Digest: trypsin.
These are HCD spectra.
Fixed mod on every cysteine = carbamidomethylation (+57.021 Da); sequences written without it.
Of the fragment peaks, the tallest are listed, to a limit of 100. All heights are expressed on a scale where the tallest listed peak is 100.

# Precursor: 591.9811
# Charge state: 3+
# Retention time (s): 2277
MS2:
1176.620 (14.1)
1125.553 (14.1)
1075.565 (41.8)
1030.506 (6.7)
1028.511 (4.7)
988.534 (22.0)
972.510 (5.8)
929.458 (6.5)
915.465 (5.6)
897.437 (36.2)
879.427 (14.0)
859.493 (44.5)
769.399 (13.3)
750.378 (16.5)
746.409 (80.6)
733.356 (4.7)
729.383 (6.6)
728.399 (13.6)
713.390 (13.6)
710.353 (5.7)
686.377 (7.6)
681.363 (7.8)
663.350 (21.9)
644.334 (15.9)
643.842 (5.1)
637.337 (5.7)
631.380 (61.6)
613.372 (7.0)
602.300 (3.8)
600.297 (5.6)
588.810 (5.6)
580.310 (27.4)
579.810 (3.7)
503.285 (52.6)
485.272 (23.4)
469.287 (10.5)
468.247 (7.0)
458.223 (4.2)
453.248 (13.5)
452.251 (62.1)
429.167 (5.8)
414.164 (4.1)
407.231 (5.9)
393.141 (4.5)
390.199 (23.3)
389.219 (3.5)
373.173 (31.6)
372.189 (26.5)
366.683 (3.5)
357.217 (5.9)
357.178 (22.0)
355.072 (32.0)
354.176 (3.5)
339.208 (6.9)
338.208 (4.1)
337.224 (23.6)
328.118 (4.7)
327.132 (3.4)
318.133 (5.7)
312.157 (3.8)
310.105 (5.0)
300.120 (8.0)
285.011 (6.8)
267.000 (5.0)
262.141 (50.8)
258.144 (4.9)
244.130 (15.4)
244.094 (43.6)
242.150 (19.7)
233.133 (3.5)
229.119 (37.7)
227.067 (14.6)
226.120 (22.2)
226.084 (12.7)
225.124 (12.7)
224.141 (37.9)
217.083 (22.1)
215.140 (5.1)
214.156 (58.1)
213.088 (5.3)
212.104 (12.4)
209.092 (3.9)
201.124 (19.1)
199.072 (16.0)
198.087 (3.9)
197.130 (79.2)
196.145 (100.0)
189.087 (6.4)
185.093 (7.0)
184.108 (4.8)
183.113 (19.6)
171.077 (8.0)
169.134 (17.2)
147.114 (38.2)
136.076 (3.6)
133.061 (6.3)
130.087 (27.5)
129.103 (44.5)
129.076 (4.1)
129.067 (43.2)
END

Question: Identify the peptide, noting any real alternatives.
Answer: QILDQTSEIN[+0.9840]KLQDK
Conf.: almost certain

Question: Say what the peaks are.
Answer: 746.41 [y6] | 452.25 [b4-H2O] | 631.38 [y5] | 214.16 [a2] | 503.29 [y4] | 262.14 [y2] | 129.10 [y1-H2O] | 859.49 [y7] | 244.09 [DQ internal] | 1075.57 [y9] | 147.11 [y1] | 224.14 [b2-H2O] | 229.12 [LD internal] | 897.44 [b8-H2O] | 373.17 [y3-NH3] | 130.09 [y1-NH3] | 580.31 [b5-H2O] | 372.19 [y3-H2O] | 337.22 [b3-H2O] | 485.27 [y4-H2O] | 390.20 [y3] | 217.08 [SE internal] | 357.18 [LDQ internal] | 988.53 [y8] | 242.15 [b2] | 201.12 [LD-CO internal] | 199.07 [SE-H2O internal] | 644.33 [y11-NH3++] | 244.13 [y2-H2O] | 1176.62 [y10] | 1125.55 [b10-H2O] | 728.40 [y6-H2O] | 225.12 [b2-NH3] | 300.12 [TSE-H2O internal] | 171.08 [TS-H2O internal] | 681.36 [b6-H2O] | 613.37 [y5-H2O] | 729.38 [y6-NH3] | 189.09 [TS internal] | 357.22 [IN[+0.9840]K internal] | 318.13 [TSE internal] | 710.35 [y12++] | 588.81 [y10++] | 643.84 [y11-H2O++] | 458.22 [LDQT internal] | 338.21 [b3-NH3] | 579.81 [y10-H2O++]

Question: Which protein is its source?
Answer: Angiopoietin-2 (ANGPT2, O15123), residues 173 to 187.

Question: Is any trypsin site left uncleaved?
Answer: 1 found, after K11.

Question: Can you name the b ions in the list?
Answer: b2.

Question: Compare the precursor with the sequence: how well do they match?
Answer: By calculation the m/z is 591.9791, which means an error of +3.3 ppm.